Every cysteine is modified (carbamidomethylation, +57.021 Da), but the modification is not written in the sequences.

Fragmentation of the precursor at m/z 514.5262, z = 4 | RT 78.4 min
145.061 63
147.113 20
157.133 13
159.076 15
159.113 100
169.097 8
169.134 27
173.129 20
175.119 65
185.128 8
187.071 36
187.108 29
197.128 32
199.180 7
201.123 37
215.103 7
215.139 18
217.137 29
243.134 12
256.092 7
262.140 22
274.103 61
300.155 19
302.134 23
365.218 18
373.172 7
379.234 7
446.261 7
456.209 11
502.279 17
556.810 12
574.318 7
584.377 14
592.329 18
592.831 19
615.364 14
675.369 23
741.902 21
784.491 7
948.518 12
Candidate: SGQ[Deamidated]LSVDAIAFGHRLPMVR
Confidence in the match: fairly high
PTMs: deamidation on Q3 | Molecular formula: C90H147N27O26S | Theoretical neutral mass: 2054.0731 Da | Error: +1.2 ppm | Matched intensity: 43% | Backbone bonds with an ion: 8 of 18 | Measured neutral mass: 2054.076 Da | Residues the ladder does not order: S1-G2, L4-V6, D7-I9, F11-R14, P16-V18
Assignments: y1 (175.12), y4 (502.28), y5 (615.36), y9²⁺ (556.81), y10²⁺ (592.33), y13²⁺ (741.90), b2 (145.06), b3 (274.10), y4-NH3²⁺ (243.13), y8-NH3 (948.52), b3-H2O (256.09), b5-H2O (456.21), int GQ[Deamidated]L (300.16), int SVD (302.13), int SVDA (373.17), y10²⁺ M+1 (592.83)

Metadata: Peptides were produced with trypsin as the protease. Mass spectrometer used: Q Exactive.